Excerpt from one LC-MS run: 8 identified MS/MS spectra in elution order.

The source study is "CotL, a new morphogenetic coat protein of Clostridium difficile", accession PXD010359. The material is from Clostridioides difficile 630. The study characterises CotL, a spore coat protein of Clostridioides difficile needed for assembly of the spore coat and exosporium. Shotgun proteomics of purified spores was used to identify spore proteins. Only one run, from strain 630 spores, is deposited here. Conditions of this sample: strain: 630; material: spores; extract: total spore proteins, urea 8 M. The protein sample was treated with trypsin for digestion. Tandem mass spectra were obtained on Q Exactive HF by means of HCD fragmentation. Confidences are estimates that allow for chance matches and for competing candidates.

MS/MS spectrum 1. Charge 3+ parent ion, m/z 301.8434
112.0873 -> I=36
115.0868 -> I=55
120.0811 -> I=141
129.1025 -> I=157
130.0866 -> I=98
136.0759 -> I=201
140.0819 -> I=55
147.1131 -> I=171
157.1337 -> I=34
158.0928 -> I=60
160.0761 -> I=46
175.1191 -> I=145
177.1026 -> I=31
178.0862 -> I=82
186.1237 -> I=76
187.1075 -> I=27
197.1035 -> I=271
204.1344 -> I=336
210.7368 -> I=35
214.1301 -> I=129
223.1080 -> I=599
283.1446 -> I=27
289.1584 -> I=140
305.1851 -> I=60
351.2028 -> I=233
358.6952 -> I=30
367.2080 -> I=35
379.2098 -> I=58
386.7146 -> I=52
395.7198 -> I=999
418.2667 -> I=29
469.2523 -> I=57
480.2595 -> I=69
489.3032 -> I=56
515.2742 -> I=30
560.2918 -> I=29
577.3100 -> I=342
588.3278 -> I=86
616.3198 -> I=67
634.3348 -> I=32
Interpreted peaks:
| m/z | ion |
|---|---|
| 395.72 | y7^2 |
| 577.31 | y5 |
| 175.12 | y1 |
| 120.08 | imm. F |
| 289.16 | y5^2 |
| 214.13 | int(GR) |
| 480.26 | y4 |
| 158.09 | y1-17 |
| 379.21 | y3 |
| 386.71 | y7-18^2 |
| 112.09 | imm. R-17 |
| 367.21 | y6^2 |
| 358.70 | y6-17^2 |
Peptide call: LGRPTGFR
Reliability: 99%
Close rivals: n/a
Molecular formula: C40H66N14O10
Bond coverage: 6 of 7
Observed mass: 902.508 Da

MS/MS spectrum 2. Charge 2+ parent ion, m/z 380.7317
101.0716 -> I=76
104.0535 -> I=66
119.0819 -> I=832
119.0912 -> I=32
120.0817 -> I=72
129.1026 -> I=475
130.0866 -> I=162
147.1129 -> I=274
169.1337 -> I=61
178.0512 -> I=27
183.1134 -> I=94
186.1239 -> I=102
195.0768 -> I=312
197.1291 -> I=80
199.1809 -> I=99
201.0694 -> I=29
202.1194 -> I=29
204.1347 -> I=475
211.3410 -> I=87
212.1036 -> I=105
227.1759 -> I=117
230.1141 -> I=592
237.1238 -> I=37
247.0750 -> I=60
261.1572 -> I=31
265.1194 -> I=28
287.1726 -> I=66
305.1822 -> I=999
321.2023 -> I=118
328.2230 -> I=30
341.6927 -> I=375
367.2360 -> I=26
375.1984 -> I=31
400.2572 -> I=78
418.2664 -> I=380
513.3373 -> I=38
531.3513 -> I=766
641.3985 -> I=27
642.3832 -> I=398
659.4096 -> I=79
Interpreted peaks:
| m/z | ion |
|---|---|
| 305.18 | y3 |
| 531.35 | y5 |
| 230.11 | b2 |
| 129.10 | y1-18 |
| 204.13 | y2 |
| 642.38 | y6-17 |
| 418.27 | y4 |
| 147.11 | y1 |
| 130.09 | y1-17 |
| 321.20 | y6-18^2 |
| 227.18 | int(LL) |
| 212.10 | b2-18 |
| 186.12 | y2-18 |
| 199.18 | int(LL-28) |
| 659.41 | y6 |
| 400.26 | y4-18 |
| 101.07 | imm. Q |
| 287.17 | y3-18 |
| 513.34 | y5-18 |
| 328.22 | int(LLT) |
| 202.12 | a2 |
| 641.40 | y6-18 |
Peptide call: TQLLTGK
Reliability: 99%
Close rivals: n/a
Molecular formula: C33H61N9O11
Bond coverage: 6 of 6
Observed mass: 759.449 Da

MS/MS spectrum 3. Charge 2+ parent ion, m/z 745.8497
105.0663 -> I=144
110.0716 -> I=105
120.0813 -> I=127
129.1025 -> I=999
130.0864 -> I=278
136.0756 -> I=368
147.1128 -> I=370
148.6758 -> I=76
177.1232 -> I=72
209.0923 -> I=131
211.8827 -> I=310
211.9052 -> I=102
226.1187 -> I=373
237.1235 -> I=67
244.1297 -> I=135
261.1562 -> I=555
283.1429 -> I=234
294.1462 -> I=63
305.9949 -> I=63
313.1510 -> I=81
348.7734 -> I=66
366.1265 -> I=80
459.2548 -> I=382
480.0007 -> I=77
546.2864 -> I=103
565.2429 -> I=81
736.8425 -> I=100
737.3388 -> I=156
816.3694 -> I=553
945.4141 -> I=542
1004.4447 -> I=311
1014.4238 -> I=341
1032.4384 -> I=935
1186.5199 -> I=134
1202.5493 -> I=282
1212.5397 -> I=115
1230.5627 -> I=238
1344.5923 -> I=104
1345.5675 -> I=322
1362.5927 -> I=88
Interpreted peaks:
| m/z | ion |
|---|---|
| 129.10 | y1-18 |
| 1032.44 | b8 |
| 261.16 | y2 |
| 816.37 | b6 |
| 945.41 | b7 |
| 459.25 | y4 |
| 147.11 | y1 |
| 136.08 | imm. Y |
| 1014.42 | b8-18 |
| 1004.44 | a8 |
| 1202.55 | a10 |
| 130.09 | y1-17 |
| 1230.56 | b10 |
| 283.14 | a2 |
| 737.34 | p-17^2 |
| 244.13 | y2-17 |
| 120.08 | imm. F |
| 1212.54 | b10-18 |
| 1344.59 | b11 |
| 546.29 | y5 |
| 736.84 | p-18^2 |
| 313.15 | int(PTN) |
| 565.24 | b9^2 |
Peptide call: YFSRFDESPTNK
Reliability: 99%
Close rivals: n/a
Molecular formula: C67H95N17O22
Bond coverage: 6 of 11
Observed mass: 1489.685 Da

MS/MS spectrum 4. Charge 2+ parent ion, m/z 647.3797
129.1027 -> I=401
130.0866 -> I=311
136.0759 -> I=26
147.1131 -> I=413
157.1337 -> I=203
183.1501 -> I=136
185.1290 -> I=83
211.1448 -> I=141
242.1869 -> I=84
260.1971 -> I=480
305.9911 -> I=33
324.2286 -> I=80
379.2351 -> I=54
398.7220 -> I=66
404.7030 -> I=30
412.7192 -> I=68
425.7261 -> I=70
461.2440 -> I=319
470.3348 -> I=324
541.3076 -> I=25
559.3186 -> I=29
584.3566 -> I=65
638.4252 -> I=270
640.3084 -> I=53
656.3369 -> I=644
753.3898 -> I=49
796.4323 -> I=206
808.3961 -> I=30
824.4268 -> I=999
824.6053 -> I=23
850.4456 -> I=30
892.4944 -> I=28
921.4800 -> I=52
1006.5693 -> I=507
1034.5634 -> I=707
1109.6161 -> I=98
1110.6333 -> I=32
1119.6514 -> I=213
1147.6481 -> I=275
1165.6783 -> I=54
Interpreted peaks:
| m/z | ion |
|---|---|
| 824.43 | b8 |
| 1034.56 | b10 |
| 656.34 | b6 |
| 1006.57 | a10 |
| 260.20 | y2 |
| 147.11 | y1 |
| 129.10 | y1-18 |
| 470.33 | y4 |
| 461.24 | b9^2 |
| 130.09 | y1-17 |
| 1147.65 | b11 |
| 638.43 | y6 |
| 1119.65 | a11 |
| 796.43 | a8 |
| 157.13 | a2 |
| 211.14 | int(PI) |
| 183.15 | int(PI-28) |
| 242.19 | y2-18 |
| 185.13 | b2 |
| 324.23 | int(PIL) |
| 412.72 | b8^2 |
| 379.24 | int(PAPI) |
| 921.48 | b9 |
| 753.39 | b7 |
| 541.31 | b5 |
Peptide call: ALAERDPAPILK
Reliability: 99%
Close rivals: n/a
Molecular formula: C58H100N16O17
Bond coverage: 8 of 11
Observed mass: 1292.745 Da

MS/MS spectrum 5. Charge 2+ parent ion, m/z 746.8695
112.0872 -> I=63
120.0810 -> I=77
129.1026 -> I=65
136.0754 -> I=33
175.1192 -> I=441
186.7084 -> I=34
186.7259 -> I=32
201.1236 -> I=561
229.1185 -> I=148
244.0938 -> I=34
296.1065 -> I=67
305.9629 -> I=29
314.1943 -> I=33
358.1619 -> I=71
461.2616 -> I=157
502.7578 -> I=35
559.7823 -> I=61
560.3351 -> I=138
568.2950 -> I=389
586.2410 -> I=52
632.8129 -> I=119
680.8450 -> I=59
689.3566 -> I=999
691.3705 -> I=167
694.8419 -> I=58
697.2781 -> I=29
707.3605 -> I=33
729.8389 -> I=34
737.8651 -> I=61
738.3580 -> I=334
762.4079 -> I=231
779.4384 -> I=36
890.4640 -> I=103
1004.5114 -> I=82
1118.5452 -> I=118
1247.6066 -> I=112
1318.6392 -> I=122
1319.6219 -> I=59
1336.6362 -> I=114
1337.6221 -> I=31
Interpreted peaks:
| m/z | ion |
|---|---|
| 689.36 | y11^2 |
| 201.12 | a2 |
| 175.12 | y1 |
| 568.30 | y9^2 |
| 738.36 | p-17^2 |
| 762.41 | y6-17 |
| 691.37 | y5-17 |
| 461.26 | y3-17 |
| 229.12 | b2 |
| 560.34 | y4-17 |
| 632.81 | y10^2 |
| 1118.55 | y9-17 |
| 1247.61 | y10-17 |
| 890.46 | y7-17 |
| 1004.51 | y8-17 |
| 120.08 | imm. F |
| 358.16 | b3 |
| 112.09 | imm. R-17 |
| 559.78 | y9-17^2 |
| 737.87 | p-18^2 |
| 680.85 | y11-17^2 |
| 586.24 | b5 |
| 779.44 | y6 |
| 502.76 | y8-17^2 |
| 244.09 | int(EN) |
| 314.19 | y2-17 |
| 697.28 | b6-17 |
Peptide call: DIENNQAMVFRR
Reliability: 99%
Close rivals: n/a
Molecular formula: C62H101N21O20S
Bond coverage: 6 of 11
Observed mass: 1491.724 Da

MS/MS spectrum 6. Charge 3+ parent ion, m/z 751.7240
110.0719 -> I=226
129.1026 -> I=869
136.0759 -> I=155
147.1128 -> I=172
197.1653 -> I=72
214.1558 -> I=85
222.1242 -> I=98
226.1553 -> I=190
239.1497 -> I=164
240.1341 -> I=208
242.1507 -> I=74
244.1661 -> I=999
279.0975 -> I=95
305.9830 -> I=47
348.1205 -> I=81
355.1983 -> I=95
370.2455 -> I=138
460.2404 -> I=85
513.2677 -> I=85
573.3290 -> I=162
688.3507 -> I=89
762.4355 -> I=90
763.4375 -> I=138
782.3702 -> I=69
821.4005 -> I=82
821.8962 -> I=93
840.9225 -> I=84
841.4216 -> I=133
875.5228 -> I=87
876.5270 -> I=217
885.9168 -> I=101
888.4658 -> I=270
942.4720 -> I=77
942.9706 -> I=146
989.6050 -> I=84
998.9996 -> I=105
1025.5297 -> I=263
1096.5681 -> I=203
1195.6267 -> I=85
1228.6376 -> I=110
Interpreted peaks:
| m/z | ion |
|---|---|
| 244.17 | y2 |
| 129.10 | y1-18 |
| 888.47 | y8 |
| 1025.53 | y9 |
| 110.07 | imm. H |
| 240.13 | b2-17 |
| 1096.57 | y10 |
| 226.16 | y2-18 |
| 147.11 | y1 |
| 239.15 | b2-18 |
| 573.33 | y5 |
| 942.97 | y17^2 M+1 |
| 370.25 | b3 |
| 841.42 | b15^2 M+1 |
| 1228.64 | b11 |
| 999.00 | y18^2 |
| 885.92 | y16^2 |
| 355.20 | y3-18 |
| 821.90 | y15^2 M+1 |
| 688.35 | y6 |
| 513.27 | y9^2 |
| 1195.63 | y11 |
| 214.16 | int(QI-28) |
| 460.24 | y4 |
| 840.92 | b15^2 |
| 821.40 | y15^2 |
| 942.47 | y17^2 |
| 242.15 | int(QI) |
Peptide call: KQIIENAC(+57.02)TVAHSLDISEPK
Reliability: 99%
Close rivals: n/a
Molecular formula: C96H161N27O33S
Bond coverage: 13 of 19
Observed mass: 2252.150 Da

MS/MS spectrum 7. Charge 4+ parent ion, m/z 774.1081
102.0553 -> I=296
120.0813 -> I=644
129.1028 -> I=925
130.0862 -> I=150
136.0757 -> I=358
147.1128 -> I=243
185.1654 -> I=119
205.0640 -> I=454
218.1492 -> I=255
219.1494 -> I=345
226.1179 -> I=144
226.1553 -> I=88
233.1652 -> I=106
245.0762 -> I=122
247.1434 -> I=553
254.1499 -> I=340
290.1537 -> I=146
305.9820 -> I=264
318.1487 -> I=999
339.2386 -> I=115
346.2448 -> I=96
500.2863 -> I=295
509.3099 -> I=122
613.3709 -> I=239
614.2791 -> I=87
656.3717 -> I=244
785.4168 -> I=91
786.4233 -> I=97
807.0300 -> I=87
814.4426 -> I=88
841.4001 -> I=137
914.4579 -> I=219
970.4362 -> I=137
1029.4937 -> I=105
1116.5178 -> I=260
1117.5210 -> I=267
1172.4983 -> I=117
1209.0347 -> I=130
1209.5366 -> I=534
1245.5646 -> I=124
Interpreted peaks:
| m/z | ion |
|---|---|
| 318.15 | b3 |
| 129.10 | y1-18 |
| 120.08 | imm. F |
| 247.14 | int(VF) |
| 205.06 | b2 |
| 136.08 | imm. Y |
| 219.15 | int(VF-28) |
| 254.15 | b3-64 |
| 102.06 | imm. E |
| 500.29 | b5-64 |
| 1117.52 | y9 M+1 |
| 1116.52 | y9 |
| 218.15 | y2 |
| 656.37 | y5 |
| 147.11 | y1 |
| 613.37 | b6-64 |
| 914.46 | y7 |
| 130.09 | y1-17 |
| 290.15 | a3 |
| 1209.03 | y20^2 |
| 1245.56 | y10 |
| 245.08 | int(ED) |
| 509.31 | y4 |
| 339.24 | int(PLK) |
| 1029.49 | y8 |
| 346.24 | y3 |
| 785.42 | y6 |
| 614.28 | y10-18^2 |
Peptide call: M(+15.99)GIVFIPLKEEEDESDESDEEFYKAK
Reliability: 99%
Close rivals: n/a
Molecular formula: C136H205N29O51S
Bond coverage: 13 of 25
Observed mass: 3092.403 Da

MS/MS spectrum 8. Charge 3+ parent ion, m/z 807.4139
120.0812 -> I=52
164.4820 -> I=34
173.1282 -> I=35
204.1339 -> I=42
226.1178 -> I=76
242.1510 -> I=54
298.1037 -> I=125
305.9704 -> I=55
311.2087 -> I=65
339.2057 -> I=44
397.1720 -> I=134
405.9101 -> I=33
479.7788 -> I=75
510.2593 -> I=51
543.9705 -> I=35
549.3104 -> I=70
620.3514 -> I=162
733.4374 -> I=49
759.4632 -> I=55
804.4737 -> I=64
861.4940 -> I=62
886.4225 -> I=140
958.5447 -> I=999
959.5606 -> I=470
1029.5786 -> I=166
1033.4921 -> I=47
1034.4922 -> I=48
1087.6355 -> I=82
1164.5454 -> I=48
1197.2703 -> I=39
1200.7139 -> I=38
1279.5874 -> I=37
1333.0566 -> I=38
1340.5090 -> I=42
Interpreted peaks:
| m/z | ion |
|---|---|
| 958.54 | y10 |
| 1029.58 | y11 |
| 620.35 | y6 |
| 886.42 | b9 |
| 226.12 | int(APG) |
| 479.78 | y10^2 |
| 549.31 | y5 |
| 804.47 | y8 |
| 861.49 | y9 |
| 242.15 | int(GAL) |
| 120.08 | imm. F |
| 733.44 | y7 |
| 1164.55 | b11 |
| 1034.49 | b10 M+1 |
| 1033.49 | b10 |
| 339.21 | int(IAPG) |
| 173.13 | a2 |
Peptide call: VTGAEDLAEFMNIAPGALAFVGAR
Reliability: 90%
Close rivals: n/a
Molecular formula: C108H170N28O33S
Bond coverage: 10 of 23
Observed mass: 2419.220 Da